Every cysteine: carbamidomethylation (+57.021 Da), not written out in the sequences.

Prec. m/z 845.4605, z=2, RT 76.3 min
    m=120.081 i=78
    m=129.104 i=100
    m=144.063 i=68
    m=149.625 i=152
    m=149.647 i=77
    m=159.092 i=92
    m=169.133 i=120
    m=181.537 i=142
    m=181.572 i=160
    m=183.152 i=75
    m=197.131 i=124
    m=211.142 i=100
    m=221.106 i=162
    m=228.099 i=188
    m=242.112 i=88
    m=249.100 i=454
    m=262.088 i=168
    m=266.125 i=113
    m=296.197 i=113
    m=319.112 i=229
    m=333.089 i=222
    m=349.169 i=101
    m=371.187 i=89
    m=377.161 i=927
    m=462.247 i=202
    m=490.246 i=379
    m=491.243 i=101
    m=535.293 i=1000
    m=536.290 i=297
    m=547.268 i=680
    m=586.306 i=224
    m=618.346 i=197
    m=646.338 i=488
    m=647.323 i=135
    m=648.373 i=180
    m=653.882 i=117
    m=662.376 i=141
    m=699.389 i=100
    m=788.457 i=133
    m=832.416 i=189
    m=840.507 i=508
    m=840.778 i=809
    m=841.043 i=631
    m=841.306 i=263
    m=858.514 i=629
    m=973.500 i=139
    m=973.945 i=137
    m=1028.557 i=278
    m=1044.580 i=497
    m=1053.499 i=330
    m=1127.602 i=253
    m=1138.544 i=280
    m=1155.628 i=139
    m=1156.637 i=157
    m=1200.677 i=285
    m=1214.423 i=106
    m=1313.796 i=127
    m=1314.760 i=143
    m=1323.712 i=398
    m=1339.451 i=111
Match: [Gln->pyro-Glu]-QHQLGVWPLLPGSFK
Chance of being right: 99%
Calculated monoisotopic mass: 1688.9039 Da
Error: +1.5 ppm
Matched intensity: 51%
Cleavages seen: 8 of 14
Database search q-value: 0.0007
Source protein: Coagulation factor V (F5, P12259)
Protein positions: 1856-1870
Taxon: Homo sapiens
Residues the ladder does not order: Q1-H2, P8-L9, P11-K15
Ion assignments:
mz,ion
535.29,y5+
648.37,y6+
858.51,y8+
1044.58,y9+
1200.68,y11+
249.10,b2+
377.16,b3+
490.25,b4+
547.27,b5+
646.34,b6+
832.42,b7+
1155.63,b10+
129.10,y1-H2O+
840.51,y8-H2O+
618.35,b11-NH3++
221.11,a2+
349.17,a3+
462.25,a4+
266.13,HQ internal
120.08,imm(F)
159.09,imm(W)
1156.64,b10+ isotope

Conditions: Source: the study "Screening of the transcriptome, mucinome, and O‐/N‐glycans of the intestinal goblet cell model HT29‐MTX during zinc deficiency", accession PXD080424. The sample was obtained from Homo sapiens. The digestion used trypsin. Instrument and fragmentation method: Orbitrap Eclipse, HCD.